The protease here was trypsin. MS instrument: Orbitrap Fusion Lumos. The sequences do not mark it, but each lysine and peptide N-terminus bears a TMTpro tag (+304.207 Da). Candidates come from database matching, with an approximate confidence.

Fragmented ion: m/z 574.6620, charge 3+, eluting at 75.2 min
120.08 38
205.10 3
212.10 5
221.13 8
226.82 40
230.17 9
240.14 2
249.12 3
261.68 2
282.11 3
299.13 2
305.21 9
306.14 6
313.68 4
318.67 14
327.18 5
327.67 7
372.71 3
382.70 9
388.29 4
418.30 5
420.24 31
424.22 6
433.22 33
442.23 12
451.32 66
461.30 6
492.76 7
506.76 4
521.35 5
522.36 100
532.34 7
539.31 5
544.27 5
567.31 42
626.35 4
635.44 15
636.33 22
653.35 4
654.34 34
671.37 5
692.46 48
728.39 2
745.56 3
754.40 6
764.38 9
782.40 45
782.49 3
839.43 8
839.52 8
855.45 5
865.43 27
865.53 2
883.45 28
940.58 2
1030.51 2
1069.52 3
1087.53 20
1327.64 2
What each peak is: y1+ = 451.32, y2+ = 522.36, y2++ = 261.68, y3+ = 635.44, y4+ = 692.46, y5+ = 839.52, y6+ = 940.58, b1+ = 420.24, b2+ = 567.31, b3+ = 654.34, b4+ = 782.40, b5+ = 883.45, b6+ = 1030.51, b7+ = 1087.53, b3-H2O+ = 636.33, b4-H2O+ = 764.38, b5-H2O+ = 865.43, b7-H2O+ = 1069.52, a2+ = 539.31, a3+ = 626.35, a4+ = 754.40, a5+ = 855.45, internal FG = 205.10, internal TF-CO = 221.13, internal TF = 249.12, internal TFG = 306.14, Imm-F = 120.08, cleaved tag = 305.21
Candidate: DFSQTFGLAK
Reliability: 0.99
Modified residues: only the fixed ones
Molecular formula: C67[13C]14H126N14[15N]4O22
Precursor mass error: -0.2 ppm
Matched intensity: 73%
Bond coverage: 9 of 9
Residues the ladder does not order: none